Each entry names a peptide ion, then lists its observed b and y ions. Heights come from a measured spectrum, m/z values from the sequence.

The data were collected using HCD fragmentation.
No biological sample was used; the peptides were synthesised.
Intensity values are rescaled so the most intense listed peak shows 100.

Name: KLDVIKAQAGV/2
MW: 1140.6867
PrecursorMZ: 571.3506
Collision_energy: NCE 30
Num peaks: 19
118.0863 17 y1
175.1077 25 y2
242.1863 30 b2
246.1448 18 y3
357.2133 33 b3
374.2034 13 y4
445.2405 15 y5
448.7818 18 b8 2+
456.2816 32 b4
484.3004 25 b9 2+
512.8111 15 b10 2+
569.3657 55 b5
573.3355 48 y6
686.4196 38 y7
768.4978 13 b7
785.4880 33 y8
896.5564 20 b8
900.5149 100 y9
1013.5990 47 y10

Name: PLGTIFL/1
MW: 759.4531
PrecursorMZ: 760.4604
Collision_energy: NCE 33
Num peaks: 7
211.1441 37 b2
268.1656 53 b3
279.1703 25 y2
369.2133 100 b4
392.2544 2 y3
482.2973 37 b5
629.3657 18 b6

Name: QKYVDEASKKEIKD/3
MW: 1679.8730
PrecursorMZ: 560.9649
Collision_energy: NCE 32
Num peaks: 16
134.0448 17 y1
262.1397 48 y2
375.2238 17 y3
420.2242 8 b3
424.2478 16 y7 2+
459.7664 13 y8 2+
524.2877 41 y9 2+
581.8011 38 y10 2+
631.3353 54 y11 2+
632.3614 17 y5
710.3776 11 b12 2+
712.8670 100 y12 2+
760.4564 10 y6
776.9145 14 y13 2+
847.4883 14 y7
1162.5950 13 y10

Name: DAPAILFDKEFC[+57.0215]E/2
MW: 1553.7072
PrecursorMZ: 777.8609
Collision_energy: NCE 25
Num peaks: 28
148.0604 9 y1
187.0713 4 b2
284.1241 16 b3
308.0911 41 y2
355.1612 53 b4
455.1595 7 y3
468.2453 43 b5
550.7848 2 b10 2+
581.3293 20 b6
584.2021 2 y4
600.7839 2 y9 2+
624.3190 2 b11 2+
684.8289 100 y11 2+
704.3343 2 b12 2+
712.2971 9 y5
720.3474 2 y12 2+
728.3978 7 b7
827.3240 27 y6
843.4247 2 b8
971.5197 2 b9
974.3924 58 y7
1087.4764 73 y8
1100.5623 11 b10
1200.5605 20 y9
1247.6306 20 b11
1271.5977 8 y10
1368.6504 5 y11
1407.6613 2 b12

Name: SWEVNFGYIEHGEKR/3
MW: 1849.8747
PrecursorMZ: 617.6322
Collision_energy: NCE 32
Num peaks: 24
175.1190 22 y1
274.1186 100 b2
303.2139 27 y2
313.6721 5 y5 2+
378.1934 3 y6 2+
403.1612 26 b3
432.2565 2 y3
434.7354 6 y7 2+
489.2780 21 y4
502.2296 2 b4
516.2671 9 y8 2+
544.7778 28 y9 2+
626.3369 30 y5
675.3335 43 y11 2+
681.8093 1 b11 2+
710.3200 2 b12 2+
724.8677 33 y12 2+
755.3795 29 y6
789.3890 43 y13 2+
868.4636 22 y7
1031.5269 9 y8
1088.5483 26 y9
1235.6167 8 y10
1349.6597 5 y11

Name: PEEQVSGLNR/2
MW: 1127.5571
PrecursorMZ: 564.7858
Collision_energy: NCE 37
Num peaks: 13
175.1190 19 y1
227.1026 71 b2
289.1619 7 y2
356.1452 32 b3
402.2459 4 y3
459.2674 22 y4
484.2038 19 b4
546.2994 94 y5
583.2722 4 b5
645.3679 61 y6
773.4265 48 y7
902.4690 100 y8
1031.5116 70 y9

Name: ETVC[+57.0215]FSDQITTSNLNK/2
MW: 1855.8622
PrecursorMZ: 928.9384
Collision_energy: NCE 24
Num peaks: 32
147.1128 6 y1
231.0975 11 b2
261.1557 22 y2
330.1660 8 b3
374.2398 11 y3
488.2827 17 y4
490.1966 15 b4
575.3148 32 y5
637.2650 7 b5
676.3624 38 y6
684.3437 3 y12 2+
724.2971 4 b6
764.3590 48 y13 2+
777.4101 88 y7
813.8932 23 y14 2+
839.3240 6 b7
864.4171 1 y15 2+
890.4942 35 y8
967.3826 9 b8
1018.5527 23 y9
1080.4667 15 b9
1133.5797 37 y10
1181.5143 6 b10
1220.6117 100 y11
1282.5620 2 b11
1367.6802 63 y12
1369.5940 1 b12
1483.6370 1 b13
1527.7108 49 y13
1596.7211 4 b14
1626.7792 6 y14
1710.7639 1 b15

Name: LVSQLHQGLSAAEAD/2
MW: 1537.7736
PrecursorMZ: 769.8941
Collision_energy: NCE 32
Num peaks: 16
134.0448 86 y1
205.0819 100 y2
213.1598 96 b2
334.1245 15 y3
532.2984 31 b10 2+
567.8170 32 b11 2+
603.3355 31 b12 2+
678.3933 39 b6
806.4519 38 b7
863.4734 38 b8
976.5574 71 b9
1063.5895 45 b10
1134.6266 40 b11
1205.6637 79 b12
1326.6284 37 y13
1334.7063 33 b13

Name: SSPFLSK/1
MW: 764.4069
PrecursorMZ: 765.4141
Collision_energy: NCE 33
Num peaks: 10
147.1128 14 y1
234.1448 38 y2
272.1241 15 b3
347.2289 54 y3
419.1925 44 b4
494.2973 11 y4
532.2766 20 b5
591.3501 100 y5
619.3086 5 b6
678.3821 10 y6

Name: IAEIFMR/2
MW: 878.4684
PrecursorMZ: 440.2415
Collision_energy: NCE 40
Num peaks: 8
175.1190 78 y1
185.1284 52 b2
306.1594 25 y2
314.1711 37 b3
453.2278 44 y3
566.3119 67 y4
695.3545 71 y5
766.3916 100 y6

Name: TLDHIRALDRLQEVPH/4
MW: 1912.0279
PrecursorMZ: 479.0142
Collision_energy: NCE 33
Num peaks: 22
156.0768 45 y1
215.1390 9 b2
253.1295 38 y2
330.1660 2 b3
352.1979 2 y3
439.7458 4 y7 2+
445.2494 4 y11 3+
478.2722 2 b12 3+
482.9440 11 y12 3+
497.2592 2 y8 2+
521.2864 9 b13 3+
528.6304 46 y13 3+
554.3091 2 b14 3+
566.9727 100 y14 3+
580.3090 2 b5
589.3198 2 y10 2+
604.6674 33 y15 3+
652.8753 3 b11 2+
716.9046 6 b12 2+
722.3832 3 y6
781.4259 17 b13 2+
830.9601 2 b14 2+